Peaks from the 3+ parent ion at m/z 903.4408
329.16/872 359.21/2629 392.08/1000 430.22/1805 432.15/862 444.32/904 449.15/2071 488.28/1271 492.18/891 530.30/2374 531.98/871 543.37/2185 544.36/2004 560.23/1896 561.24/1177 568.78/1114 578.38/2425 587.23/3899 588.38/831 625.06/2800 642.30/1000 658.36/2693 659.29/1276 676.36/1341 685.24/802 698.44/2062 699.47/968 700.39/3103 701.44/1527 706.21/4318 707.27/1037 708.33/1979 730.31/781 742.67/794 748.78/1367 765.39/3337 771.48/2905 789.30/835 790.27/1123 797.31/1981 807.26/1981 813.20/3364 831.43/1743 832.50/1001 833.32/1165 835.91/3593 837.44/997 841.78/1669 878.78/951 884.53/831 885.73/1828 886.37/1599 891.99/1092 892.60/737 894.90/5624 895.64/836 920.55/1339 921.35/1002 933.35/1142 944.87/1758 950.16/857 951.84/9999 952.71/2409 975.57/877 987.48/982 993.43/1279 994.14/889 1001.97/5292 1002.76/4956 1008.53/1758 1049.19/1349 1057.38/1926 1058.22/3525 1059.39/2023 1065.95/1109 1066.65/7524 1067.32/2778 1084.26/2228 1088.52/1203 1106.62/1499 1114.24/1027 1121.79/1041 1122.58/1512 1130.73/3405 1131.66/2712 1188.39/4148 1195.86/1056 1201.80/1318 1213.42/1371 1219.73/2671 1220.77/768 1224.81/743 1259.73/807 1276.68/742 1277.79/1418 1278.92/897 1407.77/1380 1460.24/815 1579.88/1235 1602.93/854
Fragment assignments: 359.21 y3, 430.22 y4, 543.37 y5, 658.36 y6, 771.48 y7, 884.53 y8, 625.06 y11^2+, 698.44 y12^2+, 813.20 y14^2+, 894.90 y15^2+, 951.84 y16^2+, 1001.97 y17^2+, 1130.73 y19^2+, 1188.39 y20^2+, 449.15 b4, 706.21 b6, 807.26 b7, 560.23 b5-H2O, 789.30 b7-H2O, 790.27 b7-NH3, 659.29 y6 iso1, 707.27 b6 iso1
Peptide candidates:
  ADFDEQTNYQTFINHLIDLASRP	secure
Explained intensity: 34% | Bonds covered: 14 of 22 | Precursor neutral mass: 2707.301 Da

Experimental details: Sample species: Cutibacterium granulosum DSM 20700. Proteolytic enzyme: trypsin. Which instrument and fragmentation? Orbitrap Fusion Lumos and CID. The fragment scans are low resolution (about ±0.5 m/z).